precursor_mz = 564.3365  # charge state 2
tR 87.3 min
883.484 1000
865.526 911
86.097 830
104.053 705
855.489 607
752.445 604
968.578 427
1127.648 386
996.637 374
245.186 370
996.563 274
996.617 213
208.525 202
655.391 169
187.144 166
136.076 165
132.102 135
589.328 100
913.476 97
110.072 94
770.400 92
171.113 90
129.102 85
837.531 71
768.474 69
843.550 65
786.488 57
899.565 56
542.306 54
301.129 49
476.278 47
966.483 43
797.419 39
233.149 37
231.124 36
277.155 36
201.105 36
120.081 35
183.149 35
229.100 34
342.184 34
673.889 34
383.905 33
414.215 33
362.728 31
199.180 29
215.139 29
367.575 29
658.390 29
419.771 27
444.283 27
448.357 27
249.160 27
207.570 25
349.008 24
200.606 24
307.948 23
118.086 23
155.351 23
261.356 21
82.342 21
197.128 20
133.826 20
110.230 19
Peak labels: 86.097: L/I immonium, 104.053: M immonium, 110.072: H immonium, 132.102: y1, 136.076: Y immonium, 201.105: a2, 229.100: b2, 245.186: y2, 249.160: YL-CO internal, 277.155: YL internal, 301.129: HY internal, 342.184: b3, 414.215: HYL internal, 542.306: LKHY internal, 589.328: b5-H2O, 658.390: y5, 752.445: PLKHYL internal, 770.400: b6, 786.488: y6, 855.489: a7, 883.484: b7, 899.565: y7, 968.578: a8, 996.563: b8, 996.617: y8
Best match: MPLKHYLLL
Conf.: near certain
PTMs: none | Elemental formula: C55H90N12O11S | Monoisotopic mass: 1126.6573 Da | Cleavages seen: 7 of 8 | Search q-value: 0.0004 | Protein: Leucine-rich repeat-containing protein 15 (LRRC15, Q8TF66) | Residues: 1-9 | Residues whose order the peaks leave open: H5-Y6

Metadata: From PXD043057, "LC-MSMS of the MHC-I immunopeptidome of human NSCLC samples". Taxon: Homo sapiens. The samples were not digested with a protease. Tandem mass spectra were obtained on orbitrap.